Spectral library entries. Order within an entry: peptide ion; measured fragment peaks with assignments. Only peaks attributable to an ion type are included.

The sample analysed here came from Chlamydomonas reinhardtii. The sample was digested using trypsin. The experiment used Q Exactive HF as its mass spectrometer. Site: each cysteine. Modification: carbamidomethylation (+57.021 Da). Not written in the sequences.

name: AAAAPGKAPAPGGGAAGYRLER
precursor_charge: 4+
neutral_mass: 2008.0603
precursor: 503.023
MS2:
115.087 2 "a2"
136.076 2 "imm Y"
143.082 4 "b2"
169.097 3 "internal AP"
175.119 5 "y1"
186.124 1 "a3"
214.119 6 "b3"
240.135 1 "internal AAP"
257.161 2 "a4"
283.176 5 "internal PGK"
285.156 2 "b4"
354.214 8 "internal APGK"
439.234 2 "b6"
628.817 2 "b17-17(2+)"
806.458 3 "b10"
999.548 1 "b13-18"
1049.548 9 "y10"
1106.572 40 "y11"
1186.590 8 "y12-17"
1203.624 87 "y12"
1274.663 16 "y13"
1353.702 6 "y14-18"
1371.715 100 "y14"
1442.752 43 "y15"
1627.863 9 "y17"
//
Confidence: 0.99

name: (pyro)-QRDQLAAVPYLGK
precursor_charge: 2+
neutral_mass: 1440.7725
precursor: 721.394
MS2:
129.102 3 "y1-18"
186.124 2 "y2-18"
204.134 7 "y2"
317.218 8 "y3"
374.208 2 "internal PYL"
383.165 3 "b3"
383.694 3 "b7(2+)"
433.229 3 "b8(2+)"
494.195 3 "b4-17"
577.335 23 "y5"
676.398 5 "y6"
678.320 4 "b6-17"
695.345 6 "b6"
738.388 8 "a7"
766.383 66 "b7"
837.457 57 "a8"
865.452 100 "b8"
1097.567 53 "a10"
1125.572 62 "b10"
1210.652 46 "a11"
1238.651 16 "b11"
1441.771 47 "precursor"
//
Confidence: 0.99